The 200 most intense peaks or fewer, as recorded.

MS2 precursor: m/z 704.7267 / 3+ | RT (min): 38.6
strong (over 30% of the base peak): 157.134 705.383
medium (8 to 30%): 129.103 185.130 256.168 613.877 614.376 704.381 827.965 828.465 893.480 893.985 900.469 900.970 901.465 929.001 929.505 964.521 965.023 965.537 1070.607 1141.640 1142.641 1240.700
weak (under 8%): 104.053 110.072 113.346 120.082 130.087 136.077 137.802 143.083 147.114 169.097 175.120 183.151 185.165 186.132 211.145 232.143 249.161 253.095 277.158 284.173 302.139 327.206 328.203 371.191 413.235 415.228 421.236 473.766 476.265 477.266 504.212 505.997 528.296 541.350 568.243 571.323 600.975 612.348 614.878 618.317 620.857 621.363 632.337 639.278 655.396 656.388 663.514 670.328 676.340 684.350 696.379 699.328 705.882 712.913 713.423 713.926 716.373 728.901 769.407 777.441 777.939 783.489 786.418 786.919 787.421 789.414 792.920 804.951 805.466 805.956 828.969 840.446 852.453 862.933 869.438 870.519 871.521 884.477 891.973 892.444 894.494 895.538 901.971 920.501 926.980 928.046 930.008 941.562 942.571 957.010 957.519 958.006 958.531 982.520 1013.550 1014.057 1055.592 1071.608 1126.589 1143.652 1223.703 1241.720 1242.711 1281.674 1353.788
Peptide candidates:
* ALAAMTEALVAEASKNPVLGR, probability 0.99
Formula: C91H158N26O29S
Monoisotopic mass: 2111.1409 Da
Precursor error: +8.2 ppm
Cleavages seen: 18 of 20
From protein: Hydrophobe/amphiphile efflux-1 family RND transporter (C3Y92_13040, A0A4P6HPS4)
Position in protein: 693-713
Precursor neutral mass: 2111.158 Da
Order not shown by the fragments: A1-L2, P17-V18
Marked peaks:
- 157.134: a2
- 185.130: b2
- 965.023: y19 2+ isotope
- 1141.640: y11
- 256.168: b3
- 828.465: y16 2+ isotope
- 827.965: y16 2+
- 964.521: y19 2+
- 893.480: y17 2+
- 1142.641: y11 isotope
- 929.505: y18 2+ isotope
- 893.985: y17 2+ isotope
- 1070.607: y10
- 929.001: y18 2+
- 1240.700: y12
- 894.494: y17 2+ 2nd isotope
- 541.350: y5
- 786.418: b16 2+
- 941.562: y9
- 870.519: y8
- 655.396: y6
- 930.008: y18 2+ 2nd isotope
- 777.441: y15 2+
- 327.206: b4
- 777.939: y15 2+ isotope
- 1071.608: y10 isotope
- 571.323: y11 2+
- 828.969: y16 2+ 2nd isotope
- 871.521: y8 isotope
- 712.913: y14 2+
- 787.421: b16 2+ 2nd isotope
- 620.857: y12 2+
- 783.489: y7
- 1353.788: y13
- 942.571: y9 isotope
- 104.053: immonium M
- 612.348: y12-NH3 2+
- 232.143: y2
- 186.132: b2 isotope
- 1143.652: y11 2nd isotope
- 920.501: y18-NH3 2+
- 884.477: b18 2+
- 302.139: TEA internal
- 175.120: y1
- 621.363: y12 2+ isotope
- 786.919: b16 2+ isotope
- 143.083: AA internal
- 670.328: b7-H2O
- 328.203: y6 2+

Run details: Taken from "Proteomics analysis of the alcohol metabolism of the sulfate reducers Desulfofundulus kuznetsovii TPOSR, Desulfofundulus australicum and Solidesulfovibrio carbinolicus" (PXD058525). The sample: material: cells; genotype: wild type; treatment: electron donor: ethanol; dose: 20 mM; medium: sulfate basal medium with cobalt and vitamin B12; time: mid-exponential phase. Protease for the digest: trypsin. Run on Orbitrap Exploris 480, fragmented with HCD.